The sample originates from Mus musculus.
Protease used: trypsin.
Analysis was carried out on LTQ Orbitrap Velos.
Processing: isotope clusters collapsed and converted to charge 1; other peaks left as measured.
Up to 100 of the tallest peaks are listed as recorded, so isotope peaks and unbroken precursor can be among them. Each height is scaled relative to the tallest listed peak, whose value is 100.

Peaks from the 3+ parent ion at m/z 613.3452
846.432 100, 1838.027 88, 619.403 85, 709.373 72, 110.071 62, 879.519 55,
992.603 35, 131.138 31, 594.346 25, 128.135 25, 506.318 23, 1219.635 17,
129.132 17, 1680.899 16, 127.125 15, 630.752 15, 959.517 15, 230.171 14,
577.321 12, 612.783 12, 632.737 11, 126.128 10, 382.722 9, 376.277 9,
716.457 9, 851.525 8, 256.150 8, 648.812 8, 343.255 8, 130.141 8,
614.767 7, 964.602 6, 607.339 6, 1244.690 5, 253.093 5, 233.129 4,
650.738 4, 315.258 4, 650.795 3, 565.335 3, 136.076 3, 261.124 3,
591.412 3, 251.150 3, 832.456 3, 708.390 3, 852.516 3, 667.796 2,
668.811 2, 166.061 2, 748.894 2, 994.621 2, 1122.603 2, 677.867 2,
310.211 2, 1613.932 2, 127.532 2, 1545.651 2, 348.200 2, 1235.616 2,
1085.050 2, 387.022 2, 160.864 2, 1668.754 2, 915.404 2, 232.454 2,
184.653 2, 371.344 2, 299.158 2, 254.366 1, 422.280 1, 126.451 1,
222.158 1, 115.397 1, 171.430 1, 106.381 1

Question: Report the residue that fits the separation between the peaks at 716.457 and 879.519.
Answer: Measured gap 163.062 versus residue mass 163.063: a match to tyrosine (Y).

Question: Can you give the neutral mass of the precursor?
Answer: It is 1837.014 Da, since (m/z − 1.00728) × 3 gives that value.

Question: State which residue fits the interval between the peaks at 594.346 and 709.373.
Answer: A difference of 115.027 is observed; it matches aspartate (D), residue mass 115.027.

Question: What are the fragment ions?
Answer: y1 +K[TMT6plex] at 376.28 | y2 +W[Dioxidation] at 594.35 | y3 +D at 709.37 | y4 +H at 846.43 | y5 +L at 959.52 | y7 +PY at 1219.64 | b1 +[TMT6plex]-I at 343.26 | b2 +Y at 506.32 | b3 +L at 619.40 | b4 +P at 716.46 | b5 +Y at 879.52 | b6 +L at 992.60 | b7^2+ +H at 565.34 | b8 +D at 1244.69 | y2-NH3 at 577.32 | a1 at 315.26 | a3 at 591.41 | a5 at 851.53 | prec-H2O^3+ at 607.34 | prec at 1838.03 | internal PY-CO at 233.13 | internal LH at 251.15 | internal HD at 253.09 | internal PY at 261.12 | H immonium at 110.07 | Y immonium at 136.08 | whole tag at 230.17 | reporter at 126.13 | reporter at 127.13 | reporter at 128.14 | reporter at 129.13 | reporter at 130.14 | reporter at 131.14

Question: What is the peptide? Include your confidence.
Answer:
  [TMT6plex]-IYLPYLHDW[Dioxidation]K[TMT6plex] [0.90]

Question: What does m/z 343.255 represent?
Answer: Ion: b1. m/z: 343.255. Corresponds to the first residue (I), charge 1+.